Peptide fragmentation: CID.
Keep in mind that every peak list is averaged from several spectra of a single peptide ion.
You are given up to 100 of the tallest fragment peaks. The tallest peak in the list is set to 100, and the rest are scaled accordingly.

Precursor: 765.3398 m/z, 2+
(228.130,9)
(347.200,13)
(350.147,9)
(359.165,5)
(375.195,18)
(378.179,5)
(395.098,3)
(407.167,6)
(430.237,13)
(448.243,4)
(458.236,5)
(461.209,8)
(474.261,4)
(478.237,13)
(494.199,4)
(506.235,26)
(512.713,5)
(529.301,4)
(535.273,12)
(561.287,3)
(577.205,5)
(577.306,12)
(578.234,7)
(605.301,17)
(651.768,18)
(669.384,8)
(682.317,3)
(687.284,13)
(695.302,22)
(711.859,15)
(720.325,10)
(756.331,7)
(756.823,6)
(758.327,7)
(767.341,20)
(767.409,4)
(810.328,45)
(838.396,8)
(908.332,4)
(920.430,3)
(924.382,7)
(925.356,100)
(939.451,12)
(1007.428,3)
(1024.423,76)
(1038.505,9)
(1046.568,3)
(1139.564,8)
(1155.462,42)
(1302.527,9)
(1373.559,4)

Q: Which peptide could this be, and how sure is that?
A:
1) GVAFMVDN(deam)C(cam)STTAR (confident)

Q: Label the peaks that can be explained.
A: b3 228.130, y3 347.200, int(AFM) 350.147, b4 375.195, int(FMV) 378.179, y4-H2O 430.237, y4 448.243, a5 478.237, b5 506.235, y9^2 512.713, y5 535.273, a6 577.306, y10^2 578.234, b6 605.301, y11^2 651.768, y12^2 687.284, y6 695.302, b7 720.325, p-H2O^2 756.331, p-NH3^2 756.823, y7 810.328, y8-NH3 908.332, y8 925.356, y9 1024.423, y10 1155.462, y11 1302.527, y12 1373.559

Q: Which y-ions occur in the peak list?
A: y3, y4, y5, y6, y7, y8, y9, y10, y11 and y12.

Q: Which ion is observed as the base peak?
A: m/z 925.356 is labelled y8, which refers to the last 8 residues (DNCSTTAR), charge 1+.